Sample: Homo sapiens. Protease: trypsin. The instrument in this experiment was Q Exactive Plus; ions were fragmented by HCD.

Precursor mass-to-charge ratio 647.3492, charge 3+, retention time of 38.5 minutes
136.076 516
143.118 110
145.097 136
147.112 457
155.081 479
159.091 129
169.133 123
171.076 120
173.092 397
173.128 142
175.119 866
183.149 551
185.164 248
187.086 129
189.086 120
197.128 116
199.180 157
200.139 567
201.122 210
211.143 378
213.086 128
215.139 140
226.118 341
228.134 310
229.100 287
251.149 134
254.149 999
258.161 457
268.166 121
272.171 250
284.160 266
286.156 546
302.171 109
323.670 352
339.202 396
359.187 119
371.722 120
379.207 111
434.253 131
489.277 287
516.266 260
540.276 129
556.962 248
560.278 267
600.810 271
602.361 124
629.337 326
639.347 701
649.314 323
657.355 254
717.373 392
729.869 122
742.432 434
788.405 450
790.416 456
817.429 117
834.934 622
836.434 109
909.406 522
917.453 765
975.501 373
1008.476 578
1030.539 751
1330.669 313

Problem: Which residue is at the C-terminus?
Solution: The residue is arginine (R).

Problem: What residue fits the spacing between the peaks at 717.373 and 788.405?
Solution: A residue mass of 71.037, that of alanine (A), matches the observed gap of 71.032.

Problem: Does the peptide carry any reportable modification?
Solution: No, none.

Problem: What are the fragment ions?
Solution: 175.119 = y1+ +R; 434.253 = y3+ +MK; 323.670 = y5++ +PD; 717.373 = y6+ +A; 359.187 = y6++; 788.405 = y7+ +A; 917.453 = y8+ +E; 1030.539 = y9+ +I; 1330.669 = y12+ +SNV; 729.869 = y13++ +Q; 834.934 = y15++ +PL; 556.962 = y15+++; 173.092 = b2+ +AT; 155.081 = b2-H2O+; 254.149 = b3-H2O+; 145.097 = a2+; 339.202 = int PLQ; 540.276 = int PLQSN; 639.347 = int PLQSNV

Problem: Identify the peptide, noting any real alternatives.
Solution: ATVPLQSNVIEAAPDMKR
Probability: 0.99
Not ruled out: none found